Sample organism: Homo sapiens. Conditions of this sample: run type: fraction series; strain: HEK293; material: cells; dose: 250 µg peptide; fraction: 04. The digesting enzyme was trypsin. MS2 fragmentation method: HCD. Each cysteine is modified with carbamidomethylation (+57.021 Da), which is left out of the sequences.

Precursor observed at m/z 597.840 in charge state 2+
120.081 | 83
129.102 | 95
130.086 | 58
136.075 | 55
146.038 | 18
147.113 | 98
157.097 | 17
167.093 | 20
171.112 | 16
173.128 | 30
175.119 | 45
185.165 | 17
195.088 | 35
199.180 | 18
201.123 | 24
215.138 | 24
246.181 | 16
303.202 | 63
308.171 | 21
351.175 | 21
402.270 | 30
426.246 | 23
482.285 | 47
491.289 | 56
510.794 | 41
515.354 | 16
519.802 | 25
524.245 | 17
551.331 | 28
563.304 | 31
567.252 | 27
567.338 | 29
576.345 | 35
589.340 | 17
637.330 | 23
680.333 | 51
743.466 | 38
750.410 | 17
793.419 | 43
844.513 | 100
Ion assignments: [(147.113, "y1"), (246.181, "y2"), (303.202, "y3"), (402.270, "y4"), (515.354, "y5"), (743.466, "y7"), (844.513, "y8"), (491.289, "y9++"), (519.802, "y10++"), (157.097, "b1"), (351.175, "b3"), (567.252, "b5"), (680.333, "b6"), (793.419, "b7"), (130.086, "y1-NH3"), (482.285, "y9-H2O++"), (510.794, "y10-H2O++"), (129.102, "a1"), (167.093, "internal GH-CO"), (195.088, "internal GH")]
Likeliest peptide: (carb)-LGHTDILVGVK, probability 90%
Formula: C53H91N15O16; Calculated monoisotopic mass: 1193.6768 Da; Matched intensity: 61%; Backbone bonds with an ion: 10 of 10; Protein match: Exosome complex component RRP42 (EXOSC7, Q15024); Position in protein: 53-63; Species: Homo sapiens